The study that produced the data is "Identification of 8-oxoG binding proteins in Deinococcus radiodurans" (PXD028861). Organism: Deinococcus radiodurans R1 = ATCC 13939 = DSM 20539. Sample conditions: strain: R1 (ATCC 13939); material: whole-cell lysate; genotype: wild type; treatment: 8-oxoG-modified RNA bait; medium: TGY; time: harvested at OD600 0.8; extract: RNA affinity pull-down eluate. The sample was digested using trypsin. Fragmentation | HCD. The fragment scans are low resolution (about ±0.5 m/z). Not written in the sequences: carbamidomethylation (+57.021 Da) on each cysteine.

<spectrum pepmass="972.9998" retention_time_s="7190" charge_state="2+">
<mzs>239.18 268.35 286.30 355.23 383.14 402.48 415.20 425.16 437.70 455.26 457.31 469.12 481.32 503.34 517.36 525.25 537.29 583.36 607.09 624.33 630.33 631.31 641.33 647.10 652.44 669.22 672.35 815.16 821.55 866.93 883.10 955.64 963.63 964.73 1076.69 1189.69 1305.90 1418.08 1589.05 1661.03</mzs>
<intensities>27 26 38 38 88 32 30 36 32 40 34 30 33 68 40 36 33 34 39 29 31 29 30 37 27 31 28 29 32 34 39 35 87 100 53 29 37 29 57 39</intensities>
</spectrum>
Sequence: DGIAGNLDLLGEFIDSPAK
Assignment confidence: high
Modifications: none; Formula: C86H137N21O30; Calculated mass: 1943.9840 Da; From protein: Proline dehydrogenase (DR_0814, Q9RW55); Location: 53-71; Neutral mass: 1943.985 Da; Stretches of unproven order: D1-I3, G5-N6, G11-F13, S16-K19
Fragment annotation: {"268.35": "b3-H2O+", "286.30": "b3+", "402.48": "y4+", "517.36": "y5+", "624.33": "b7-NH3+", "630.33": "y6+", "641.33": "b7+", "963.63": "y9+", "1076.69": "y10+", "1189.69": "y11+", "1418.08": "y13+", "1589.05": "y15+"}